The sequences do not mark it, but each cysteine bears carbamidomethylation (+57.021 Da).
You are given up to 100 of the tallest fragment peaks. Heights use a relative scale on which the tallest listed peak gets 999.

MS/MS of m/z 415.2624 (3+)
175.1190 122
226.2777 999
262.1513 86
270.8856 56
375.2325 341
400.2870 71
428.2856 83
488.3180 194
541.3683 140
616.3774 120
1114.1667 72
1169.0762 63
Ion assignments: 175.1190 y1 +R; 262.1513 y2 +S; 375.2325 y3 +L; 488.3180 y4 +I; 616.3774 y5 +Q; 428.2856 b4; 541.3683 b5 +L
Top candidate: KVLSLSQILSR, high
Modified residues: none | Chemical formula: C55H102N16O16 | Theoretical neutral mass: 1242.7660 Da | Precursor error: -0.5 ppm | Share of listed intensity explained: 46% | Cleavages seen: 7 of 10 | Organism: Chlamydomonas reinhardtii | Measured neutral mass: 1242.765 Da

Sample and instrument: The study covers Synechocystis sp. PCC 6803 and Chlamydomonas reinhardtii. Digitonin lysis, anti-VIPP1 (Protein A Dynabeads) or anti-FLAG M2 immunoprecipitation, SDS-PAGE, in-gel reduction, alkylation and trypsin digestion; nano-LC C18 with Orbitrap Exploris 480 FAIMS DDA or Orbitrap Astral DIA. Experimental condition: extract: co-immunoprecipitation eluate, in-gel trypsin digest. The digestion used trypsin. Tandem mass spectra were obtained by HCD.